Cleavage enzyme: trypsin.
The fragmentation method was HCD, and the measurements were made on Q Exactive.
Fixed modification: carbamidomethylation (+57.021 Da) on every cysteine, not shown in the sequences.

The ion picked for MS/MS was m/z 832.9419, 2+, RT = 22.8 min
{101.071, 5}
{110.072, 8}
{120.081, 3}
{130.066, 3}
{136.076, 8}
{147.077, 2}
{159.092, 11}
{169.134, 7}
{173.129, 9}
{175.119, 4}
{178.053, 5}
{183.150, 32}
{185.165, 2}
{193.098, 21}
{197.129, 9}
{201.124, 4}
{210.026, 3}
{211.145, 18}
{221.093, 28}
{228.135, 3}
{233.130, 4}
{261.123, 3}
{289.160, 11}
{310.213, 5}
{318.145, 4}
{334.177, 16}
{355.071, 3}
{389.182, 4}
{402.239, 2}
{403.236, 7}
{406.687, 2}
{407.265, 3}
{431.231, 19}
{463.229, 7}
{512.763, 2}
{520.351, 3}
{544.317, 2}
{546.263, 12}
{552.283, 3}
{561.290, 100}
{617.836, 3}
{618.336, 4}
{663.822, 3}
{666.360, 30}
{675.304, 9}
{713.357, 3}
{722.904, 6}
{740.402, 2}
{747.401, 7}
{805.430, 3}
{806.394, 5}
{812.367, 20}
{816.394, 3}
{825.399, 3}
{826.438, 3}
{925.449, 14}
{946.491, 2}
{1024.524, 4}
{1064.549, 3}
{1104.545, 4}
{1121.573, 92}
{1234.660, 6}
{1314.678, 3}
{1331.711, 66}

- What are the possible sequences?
  GYIPIPVLHEGAENR 0.99

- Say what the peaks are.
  {"175.119": "y1+", "289.160": "y2+", "546.263": "y5+", "675.304": "y6+", "812.367": "y7+", "406.687": "y7++", "925.449": "y8+", "463.229": "y8++", "1024.524": "y9+", "512.763": "y9++", "1121.573": "y10+", "561.290": "y10++", "1234.660": "y11+", "617.836": "y11++", "1331.711": "y12+", "666.360": "y12++", "722.904": "y13++", "221.093": "b2+", "334.177": "b3+", "431.231": "b4+", "544.317": "b5+", "1104.545": "y10-NH3+", "552.283": "y10-H2O++", "1314.678": "y12-NH3+", "193.098": "a2+", "403.236": "a4+", "169.134": "internal-PV-CO", "183.150": "internal-IP-CO", "197.129": "internal-PV", "211.145": "internal-IP", "310.213": "internal-IPV", "407.265": "internal-PIPV", "520.351": "internal-PIPVL", "110.072": "imm(H)", "136.076": "imm(Y)", "618.336": "y11++ isotope"}